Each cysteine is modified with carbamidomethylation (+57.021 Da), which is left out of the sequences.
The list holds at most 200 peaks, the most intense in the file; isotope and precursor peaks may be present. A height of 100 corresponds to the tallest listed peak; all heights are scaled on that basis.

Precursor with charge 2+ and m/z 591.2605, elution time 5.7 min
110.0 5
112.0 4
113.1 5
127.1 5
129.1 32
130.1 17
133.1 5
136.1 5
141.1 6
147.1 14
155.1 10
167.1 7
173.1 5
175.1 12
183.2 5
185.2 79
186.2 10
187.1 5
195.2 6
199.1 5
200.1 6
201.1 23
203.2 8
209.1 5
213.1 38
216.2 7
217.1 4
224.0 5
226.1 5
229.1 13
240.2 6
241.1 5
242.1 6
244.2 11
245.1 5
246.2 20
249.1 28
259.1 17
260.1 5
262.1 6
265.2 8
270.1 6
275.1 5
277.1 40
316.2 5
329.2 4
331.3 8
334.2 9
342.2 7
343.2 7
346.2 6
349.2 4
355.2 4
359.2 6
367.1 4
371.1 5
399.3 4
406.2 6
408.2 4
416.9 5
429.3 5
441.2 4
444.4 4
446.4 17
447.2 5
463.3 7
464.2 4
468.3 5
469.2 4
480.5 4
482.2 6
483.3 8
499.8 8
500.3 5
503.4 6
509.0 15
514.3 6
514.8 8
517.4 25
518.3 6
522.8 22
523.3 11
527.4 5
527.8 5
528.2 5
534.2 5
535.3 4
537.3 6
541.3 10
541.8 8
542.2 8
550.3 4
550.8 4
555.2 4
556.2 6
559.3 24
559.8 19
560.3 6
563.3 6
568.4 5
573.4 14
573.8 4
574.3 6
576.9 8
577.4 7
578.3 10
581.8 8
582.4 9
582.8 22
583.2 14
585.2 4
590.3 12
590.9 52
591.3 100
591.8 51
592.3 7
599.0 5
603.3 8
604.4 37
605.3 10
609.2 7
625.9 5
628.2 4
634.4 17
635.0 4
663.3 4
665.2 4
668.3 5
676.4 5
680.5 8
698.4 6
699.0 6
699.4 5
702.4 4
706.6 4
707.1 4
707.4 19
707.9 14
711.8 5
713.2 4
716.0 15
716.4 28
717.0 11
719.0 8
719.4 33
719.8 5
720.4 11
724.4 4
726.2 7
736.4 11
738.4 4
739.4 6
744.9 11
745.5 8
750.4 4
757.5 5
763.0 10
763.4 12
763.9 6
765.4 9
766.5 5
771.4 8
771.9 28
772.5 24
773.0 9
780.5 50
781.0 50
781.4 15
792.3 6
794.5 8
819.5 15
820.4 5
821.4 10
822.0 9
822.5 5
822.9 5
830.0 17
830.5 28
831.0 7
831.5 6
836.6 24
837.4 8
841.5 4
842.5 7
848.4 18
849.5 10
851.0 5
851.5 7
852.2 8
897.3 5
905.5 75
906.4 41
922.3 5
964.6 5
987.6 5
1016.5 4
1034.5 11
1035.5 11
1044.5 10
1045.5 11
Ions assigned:
- y1 +R, 175.1
- y2 +A, 246.2
- y3 +I, 359.2
- y4 +S, 446.4
- y5 +A, 517.4
- y6 +S, 604.4
- y7 +D, 719.4
- y8 +E, 848.4
- y9 +G, 905.5
- y10 +E, 1034.5
- b2 +M(+15.99)E, 277.1
- b3 +G, 334.2
- b4 +E, 463.3
- b5 +D, 578.3
- b6 +S, 665.2
- b7 +A, 736.4
- y3-17, 342.2
- y4-17, 429.3
- y7-17, 702.4
- y10-18, 1016.5
- b2-18, 259.1
- b3-18, 316.2
- a2, 249.1
- p-18^2, 582.4
- y4+i, 447.2
- y5+i, 518.3
- y6+i, 605.3
- y8+i, 849.5
- y9+i, 906.4
Possible identities:
* M(+15.99)EGEDSASIAR 0.99
Mods: oxidation on M1 | Calculated mass: 1180.5030 Da | Precursor error: +2.9 ppm | Bonds covered: 10 of 10 | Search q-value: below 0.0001 | Measured neutral mass: 1180.506 Da | Stretches of unproven order: none

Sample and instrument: Sample organism: Nitrosopumilus maritimus SCM1. Sample details: strain: SCM1; material: whole cells; medium: trace metal clean medium with 1 mM ammonia. Proteins were cut into peptides with trypsin. Note that the instrument was Orbitrap Fusion. MS2 resolution: low (0.5 m/z tolerance).